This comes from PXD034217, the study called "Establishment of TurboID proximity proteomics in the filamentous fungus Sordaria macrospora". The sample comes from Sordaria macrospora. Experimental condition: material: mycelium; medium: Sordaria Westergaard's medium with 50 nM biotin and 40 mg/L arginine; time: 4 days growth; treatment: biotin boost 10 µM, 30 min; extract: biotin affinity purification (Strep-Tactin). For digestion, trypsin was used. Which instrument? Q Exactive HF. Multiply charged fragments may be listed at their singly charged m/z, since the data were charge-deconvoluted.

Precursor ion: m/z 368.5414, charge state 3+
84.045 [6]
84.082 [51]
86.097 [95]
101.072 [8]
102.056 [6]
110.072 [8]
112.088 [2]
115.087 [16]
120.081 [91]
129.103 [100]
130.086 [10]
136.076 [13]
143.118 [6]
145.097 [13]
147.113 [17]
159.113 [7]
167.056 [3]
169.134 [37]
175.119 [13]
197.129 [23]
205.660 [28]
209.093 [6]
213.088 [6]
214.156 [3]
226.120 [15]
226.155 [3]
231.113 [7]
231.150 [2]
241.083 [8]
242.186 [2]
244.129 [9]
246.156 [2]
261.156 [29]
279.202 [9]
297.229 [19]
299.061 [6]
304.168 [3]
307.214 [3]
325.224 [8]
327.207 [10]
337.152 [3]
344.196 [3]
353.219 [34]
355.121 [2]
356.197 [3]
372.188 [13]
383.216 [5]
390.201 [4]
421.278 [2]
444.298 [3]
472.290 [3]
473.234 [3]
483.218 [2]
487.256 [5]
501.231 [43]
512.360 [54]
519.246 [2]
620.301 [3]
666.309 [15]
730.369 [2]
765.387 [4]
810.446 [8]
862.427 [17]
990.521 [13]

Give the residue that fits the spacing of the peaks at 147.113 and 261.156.
The match is asparagine (N): gap 114.043, residue mass 114.043.

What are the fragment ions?
84.045 = imm(E-H2O), 84.082 = imm(K-NH3), 86.097 = imm(L/I), 102.056 = imm(E), 120.081 = imm(F), 129.103 = y1-H2O, 130.086 = y1-NH3, 147.113 = y1, 242.186 = b2, 244.129 = y2-NH3, 261.156 = y2, 325.224 = internal KPV, 344.196 = internal PVF, 372.188 = y3-H2O, 390.201 = y3, 421.278 = b4-NH3, 472.290 = internal KPVF, 487.256 = y8-NH3^2, 501.231 = y4-H2O, 519.246 = y4, 666.309 = y5, 765.387 = y6, 862.427 = y7, 990.521 = y8

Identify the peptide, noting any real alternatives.
1. IKPVFT(fo)ENK (prob. 90%)

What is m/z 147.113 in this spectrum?
The peak at m/z 147.113 is assigned to y1, which represents the last residue (K), charge 1+.

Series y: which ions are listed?
y1, y2, y3, y4, y5, y6, y7 and y8.

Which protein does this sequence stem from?
Biotin carboxylase (SMACR_09567, A0A8S8ZG96), residues 1328 to 1336.